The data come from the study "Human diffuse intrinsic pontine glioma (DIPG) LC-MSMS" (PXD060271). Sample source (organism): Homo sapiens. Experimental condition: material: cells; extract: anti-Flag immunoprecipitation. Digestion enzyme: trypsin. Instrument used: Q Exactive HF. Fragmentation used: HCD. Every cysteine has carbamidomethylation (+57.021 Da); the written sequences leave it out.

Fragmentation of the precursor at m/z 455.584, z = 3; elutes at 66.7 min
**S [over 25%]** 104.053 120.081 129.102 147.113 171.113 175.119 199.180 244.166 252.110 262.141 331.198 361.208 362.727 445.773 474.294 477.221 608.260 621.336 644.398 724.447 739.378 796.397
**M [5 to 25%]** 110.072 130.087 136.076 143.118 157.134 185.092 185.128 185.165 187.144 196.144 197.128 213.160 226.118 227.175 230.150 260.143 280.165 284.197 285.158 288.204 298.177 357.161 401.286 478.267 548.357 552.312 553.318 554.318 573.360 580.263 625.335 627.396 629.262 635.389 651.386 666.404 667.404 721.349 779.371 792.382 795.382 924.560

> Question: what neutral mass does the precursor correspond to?
Neutral mass: 1363.730 Da; formula: (m/z − 1.00728) × 3.

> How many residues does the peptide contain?
Number of residues: 12.

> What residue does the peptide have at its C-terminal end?
Lysine, i.e. K.

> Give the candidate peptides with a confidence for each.
NHPQMIAVLVDK
Certainty: firm

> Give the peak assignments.
147.11 (y1) | 262.14 (y2) | 361.21 (y3) | 474.29 (y4) | 573.36 (y5) | 644.40 (y6) | 252.11 (b2) | 477.22 (b4) | 608.26 (b5) | 721.35 (b6) | 792.38 (b7) | 552.31 (b10++) | 129.10 (y1-H2O) | 130.09 (y1-NH3) | 580.26 (a5) | 284.20 (IAV internal) | 357.16 (PQM internal) | 104.05 (imm M) | 110.07 (imm H)

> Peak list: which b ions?
b2, b4, b5, b6, b7 and b10.

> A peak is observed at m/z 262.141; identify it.
The m/z 262.141 peak is y2, meaning the last 2 residues (DK), charge 1+.

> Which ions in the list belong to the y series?
y1, y2, y3, y4, y5 and y6.

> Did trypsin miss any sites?
There are none.